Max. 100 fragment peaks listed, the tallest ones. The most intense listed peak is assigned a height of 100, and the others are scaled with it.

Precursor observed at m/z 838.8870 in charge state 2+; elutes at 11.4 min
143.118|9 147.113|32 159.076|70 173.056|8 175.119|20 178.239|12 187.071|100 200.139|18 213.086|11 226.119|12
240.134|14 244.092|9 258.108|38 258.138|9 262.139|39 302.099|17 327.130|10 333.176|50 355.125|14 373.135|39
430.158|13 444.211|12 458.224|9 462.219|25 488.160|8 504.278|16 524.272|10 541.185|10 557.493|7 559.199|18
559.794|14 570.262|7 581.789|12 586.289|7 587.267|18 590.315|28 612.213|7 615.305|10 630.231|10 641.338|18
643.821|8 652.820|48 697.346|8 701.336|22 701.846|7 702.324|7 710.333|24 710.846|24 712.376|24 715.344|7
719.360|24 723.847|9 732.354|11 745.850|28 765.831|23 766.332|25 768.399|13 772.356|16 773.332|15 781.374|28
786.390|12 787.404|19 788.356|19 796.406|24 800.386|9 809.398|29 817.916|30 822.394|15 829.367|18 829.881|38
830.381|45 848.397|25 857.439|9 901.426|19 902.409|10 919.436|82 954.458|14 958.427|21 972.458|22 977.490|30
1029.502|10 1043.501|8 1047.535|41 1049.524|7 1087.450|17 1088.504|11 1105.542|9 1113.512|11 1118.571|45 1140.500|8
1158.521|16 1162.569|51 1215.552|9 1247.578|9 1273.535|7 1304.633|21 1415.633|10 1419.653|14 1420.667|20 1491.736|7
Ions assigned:
y1: 147.113
a2: 159.076
internal-DG: 173.056
b2: 187.071
internal-AK: 200.139
internal-ADG: 244.092
b3: 258.108
y2: 262.139
internal-DGE: 302.099
y3: 333.176
b4-H2O: 355.125
b4: 373.135
b5: 430.158
y4-H2O: 444.211
internal-KAEE: 458.224
y4: 462.219
y9 2+: 524.272
b6-H2O: 541.185
b6: 559.199
y10 2+: 559.794
y5: 590.315
y11-H2O 2+: 615.305
b7: 630.231
y12-H2O 2+: 643.821
y12 2+: 652.820
y6-NH3: 702.324
y13 2+: 710.333
y6: 719.360
y14 2+: 745.850
b15 2+: 765.831
b15 2+ isotope: 766.332
y15-H2O 2+: 772.356
y15 2+: 781.374
b9: 829.367
p-H2O 2+: 829.881
p-NH3 2+: 830.381
y7: 848.397
y8-H2O: 901.426
y8-NH3: 902.409
y8: 919.436
y9: 1047.535
b11: 1087.450
y10: 1118.571
b12: 1215.552
y12: 1304.633
b14: 1415.633
y13: 1419.653
y13 isotope: 1420.667
Suggested sequence: DAADGEAKAEEKEADK
Confidence: very strong
Chemical formula: C67H109N19O31
Monoisotopic mass: 1675.7537 Da
Precursor error: +3.4 ppm
Explained intensity: 62%
Bond coverage: 15 of 15
From protein: Brain acid soluble protein 1 (Basp1, Q91XV3)
Organism: Mus musculus
Measured neutral mass: 1675.759 Da
Order not fixed by the main ion series: none

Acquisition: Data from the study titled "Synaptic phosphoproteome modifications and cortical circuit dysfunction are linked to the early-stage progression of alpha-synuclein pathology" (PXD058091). This one is from Mus musculus. Sample details: strain: C57; material: sensorimotor cortex homogenate; treatment: monomeric alpha-synuclein (control); time: 3 months post-injection; extract: phosphopeptide enrichment (PolyMAC). Protease used: trypsin. For these measurements the instrument was Orbitrap Fusion Lumos and fragmentation was done by HCD.